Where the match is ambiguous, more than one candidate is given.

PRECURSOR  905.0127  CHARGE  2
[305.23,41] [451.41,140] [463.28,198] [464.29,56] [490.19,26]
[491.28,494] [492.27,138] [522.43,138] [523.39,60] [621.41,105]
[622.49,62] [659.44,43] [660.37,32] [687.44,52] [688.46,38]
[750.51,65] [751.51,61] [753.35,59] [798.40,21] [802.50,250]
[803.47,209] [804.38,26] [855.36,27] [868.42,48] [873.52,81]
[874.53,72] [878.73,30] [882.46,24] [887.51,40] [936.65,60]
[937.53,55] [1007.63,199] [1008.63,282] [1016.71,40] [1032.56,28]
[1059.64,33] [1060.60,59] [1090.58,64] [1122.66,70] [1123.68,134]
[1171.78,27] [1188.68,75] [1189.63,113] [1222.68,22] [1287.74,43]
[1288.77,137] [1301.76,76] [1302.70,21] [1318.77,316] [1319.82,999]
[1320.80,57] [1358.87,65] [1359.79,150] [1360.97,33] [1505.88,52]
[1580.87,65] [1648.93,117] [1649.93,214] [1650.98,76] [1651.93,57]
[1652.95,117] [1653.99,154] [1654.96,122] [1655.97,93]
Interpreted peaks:
m/z 451.41: y1
m/z 522.43: y2
m/z 621.41: y3
m/z 750.51: y4
m/z 936.65: y5
m/z 1007.63: y6
m/z 1122.66: y7
m/z 1318.77: y9
m/z 491.28: b1
m/z 687.44: b3
m/z 802.50: b4
m/z 873.52: b5
m/z 1059.64: b6
m/z 1188.68: b7
m/z 1287.74: b8
m/z 1358.87: b9
m/z 1301.76: y9-NH3
m/z 463.28: a1
m/z 659.44: a3
m/z 492.27: b1 iso1
m/z 523.39: y2 iso1
m/z 1302.70: y9-NH3 iso1
Rank 1: [TMTpro]-WPVDAWEVAK[TMTpro] - almost certain
Explained intensity: 40%
Bonds covered: 8 of 9
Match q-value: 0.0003
Protein: Uncharacterized protein CXorf38 (CXorf38, Q8TB03)
Protein positions: 108-117
Neutral mass: 1808.011 Da
Order not shown by the fragments: P2-V3

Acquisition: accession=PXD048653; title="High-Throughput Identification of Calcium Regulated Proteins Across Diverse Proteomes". Source species: Homo sapiens. Sample conditions: strain: HEK293T; material: cell lysate, soluble fraction after heating; treatment: thermal gradient 42-62 °C (PISA); fraction: 2. Protein cleavage by trypsin. MS instrument: Orbitrap Eclipse | fragmentation: CID. Low-resolution MS/MS; allow 0.5 m/z on fragment masses.